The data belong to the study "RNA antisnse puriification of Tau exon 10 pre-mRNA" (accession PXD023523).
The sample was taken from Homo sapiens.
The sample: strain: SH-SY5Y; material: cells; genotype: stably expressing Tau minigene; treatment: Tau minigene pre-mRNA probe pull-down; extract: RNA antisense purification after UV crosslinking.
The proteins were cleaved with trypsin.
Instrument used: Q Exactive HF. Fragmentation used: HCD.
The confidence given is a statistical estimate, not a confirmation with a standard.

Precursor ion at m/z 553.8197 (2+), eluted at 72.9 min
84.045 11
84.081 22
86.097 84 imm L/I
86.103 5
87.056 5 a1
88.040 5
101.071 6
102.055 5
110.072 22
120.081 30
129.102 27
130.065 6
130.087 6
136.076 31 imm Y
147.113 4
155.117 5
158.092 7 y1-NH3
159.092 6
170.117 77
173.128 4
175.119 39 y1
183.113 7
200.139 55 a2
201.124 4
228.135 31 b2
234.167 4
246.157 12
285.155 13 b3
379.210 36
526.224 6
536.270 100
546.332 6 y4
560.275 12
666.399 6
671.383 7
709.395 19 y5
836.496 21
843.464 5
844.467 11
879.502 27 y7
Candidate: NLGLYVK[Carbamyl]TR, high
Modified residues: carbamylation on K7; Molecular formula: C49H83N15O14; Share of listed intensity explained: 40%; Taxon: Homo sapiens